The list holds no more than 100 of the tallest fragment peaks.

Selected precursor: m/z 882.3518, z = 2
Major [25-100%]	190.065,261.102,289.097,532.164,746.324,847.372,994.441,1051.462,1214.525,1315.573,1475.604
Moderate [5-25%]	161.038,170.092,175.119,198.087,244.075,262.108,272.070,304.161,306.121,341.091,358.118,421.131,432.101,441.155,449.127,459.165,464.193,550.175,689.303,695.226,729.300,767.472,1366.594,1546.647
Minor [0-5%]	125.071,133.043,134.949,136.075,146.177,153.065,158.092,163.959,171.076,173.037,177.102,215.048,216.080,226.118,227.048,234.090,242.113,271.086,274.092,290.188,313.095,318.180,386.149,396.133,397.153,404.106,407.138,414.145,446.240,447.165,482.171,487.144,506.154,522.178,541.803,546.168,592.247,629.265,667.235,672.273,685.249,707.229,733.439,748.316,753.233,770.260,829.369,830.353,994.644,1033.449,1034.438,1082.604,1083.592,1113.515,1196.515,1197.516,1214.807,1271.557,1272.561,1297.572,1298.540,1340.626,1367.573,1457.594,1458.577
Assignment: (+57.02)-C(+57.02)AC(+57.02)TYGFTGPQC(+57.02)ER, probability 70%
Annotated peaks: 1051.46 y9, 261.10 a2, 289.10 b2, 746.32 y6, 1214.53 y10, 847.37 y7, 1475.60 y12, 190.07 a1, 1315.57 y11, 532.16 b4-H2O, 994.44 y8, 689.30 y5, 449.13 b3, 175.12 y1, 464.19 y3, 550.18 b4, 1546.65 y13, 421.13 a3, 729.30 y6-NH3, 304.16 y2, 695.23 b5-H2O, 133.04 immonium C(cam), 830.35 y7-NH3, 672.27 y5-NH3, 1033.45 y9-H2O, 1034.44 y9-NH3, 770.26 b6, 1458.58 y12-NH3, 1457.59 y12-H2O, 1297.57 y11-H2O, 592.25 y4, 447.17 y3-NH3, 226.12 internal-PQ, 482.17 internal-C(+57.02)TYG, 1196.52 y10-H2O, 1298.54 y11-NH3, 271.09 b2-H2O, 136.08 immonium Y, 386.15 internal-PQC(+57.02), 158.09 y1-NH3, 522.18 a4, 829.37 y7-H2O

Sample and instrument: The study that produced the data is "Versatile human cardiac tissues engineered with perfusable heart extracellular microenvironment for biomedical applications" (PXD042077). Derived from Sus scrofa domesticus. Sample details: material: decellularized heart extracellular matrix hydrogel. Protein digestion was performed with trypsin. Instrument: Q Exactive HF, HCD.